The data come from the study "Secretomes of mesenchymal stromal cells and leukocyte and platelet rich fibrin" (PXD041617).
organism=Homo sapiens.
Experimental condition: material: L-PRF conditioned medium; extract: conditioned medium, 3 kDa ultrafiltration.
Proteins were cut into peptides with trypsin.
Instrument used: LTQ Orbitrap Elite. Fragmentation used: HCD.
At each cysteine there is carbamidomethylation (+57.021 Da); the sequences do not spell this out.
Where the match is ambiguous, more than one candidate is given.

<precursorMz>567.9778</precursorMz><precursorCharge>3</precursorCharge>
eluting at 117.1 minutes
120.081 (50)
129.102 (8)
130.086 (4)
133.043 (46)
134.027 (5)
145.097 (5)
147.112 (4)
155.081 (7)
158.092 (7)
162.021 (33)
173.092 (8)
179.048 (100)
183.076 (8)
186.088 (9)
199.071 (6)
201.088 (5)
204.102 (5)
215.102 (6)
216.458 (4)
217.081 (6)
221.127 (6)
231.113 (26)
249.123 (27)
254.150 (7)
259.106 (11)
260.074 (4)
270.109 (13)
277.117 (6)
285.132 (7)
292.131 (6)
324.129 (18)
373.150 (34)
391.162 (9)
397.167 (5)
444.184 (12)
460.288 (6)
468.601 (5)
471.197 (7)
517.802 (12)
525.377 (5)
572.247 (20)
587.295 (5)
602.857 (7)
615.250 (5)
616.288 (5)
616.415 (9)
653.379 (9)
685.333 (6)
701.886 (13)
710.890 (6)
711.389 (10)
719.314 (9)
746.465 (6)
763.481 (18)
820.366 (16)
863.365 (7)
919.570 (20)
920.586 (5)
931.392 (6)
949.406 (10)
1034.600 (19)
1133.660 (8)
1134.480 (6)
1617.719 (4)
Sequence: [Gln->pyro-Glu]-QAVDTAVDGVFIRSLK, probability 99%
PTMs: cyclisation to pyroglutamate on the N-terminus
Monoisotopic mass: 1700.9097 Da
Precursor mass error: +1.1 ppm
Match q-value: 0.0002
Source protein: Inter-alpha-trypsin inhibitor heavy chain H1 (ITIH1, P19827)
Residues: 42-57
Order not shown by the fragments: Q1-A2, G9-V10, I12-L15
Ions assigned: 120.081 = F immonium | 919.570 = y8 | 1034.600 = y9 | 763.481 = y6 | 701.886 = y13-H2O(2+) | 517.802 = y9(2+) | 711.389 = y13(2+) M+1 | 653.379 = y12(2+) | 616.415 = y5 | 129.102 = y1-H2O | 1133.660 = y10 | 183.076 = b2 | 602.857 = y11(2+) | 155.081 = a2 | 254.150 = a3 | 460.288 = y8(2+) | 710.890 = y13(2+) | 397.167 = b4 | 130.086 = y1-NH3 | 147.112 = y1